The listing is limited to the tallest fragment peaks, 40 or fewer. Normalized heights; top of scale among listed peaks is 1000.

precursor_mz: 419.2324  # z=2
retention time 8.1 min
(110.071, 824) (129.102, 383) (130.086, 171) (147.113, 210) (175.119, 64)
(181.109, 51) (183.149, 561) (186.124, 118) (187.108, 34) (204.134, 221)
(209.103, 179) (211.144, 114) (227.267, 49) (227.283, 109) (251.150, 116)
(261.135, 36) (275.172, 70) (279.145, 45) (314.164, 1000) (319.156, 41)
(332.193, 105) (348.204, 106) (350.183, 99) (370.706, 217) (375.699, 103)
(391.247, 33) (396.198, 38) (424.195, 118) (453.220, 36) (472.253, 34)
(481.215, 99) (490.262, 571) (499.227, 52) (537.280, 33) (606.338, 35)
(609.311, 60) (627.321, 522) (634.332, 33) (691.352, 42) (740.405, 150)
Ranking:
#1 PLHASGAGK - firm
Chemical formula: C36H60N12O11
Calculated monoisotopic mass: 836.4505 Da
Error: -0.2 ppm
Matched intensity: 86%
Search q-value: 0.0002
Stretches of unproven order: A4-S5
What each peak is: {"H immonium": 110.071, "y1-H2O": 129.102, "y1-NH3": 130.086, "y1": 147.113, "int. HA-CO": 181.109, "a2": 183.149, "y2-H2O": 186.124, "y2-NH3": 187.108, "y2": 204.134, "int. HA": 209.103, "b2": 211.144, "int. LH": 251.150, "y3": 275.172, "y7++": 314.164, "y4": 332.193, "b3": 348.204, "y8++": 370.706, "y6-H2O": 472.253, "y6": 490.262, "a7": 606.338, "y7-H2O": 609.311, "y7": 627.321, "b7": 634.332, "b8": 691.352, "y8": 740.405}

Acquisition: Proteins were proteolysed with trypsin. Fragmentation: HCD.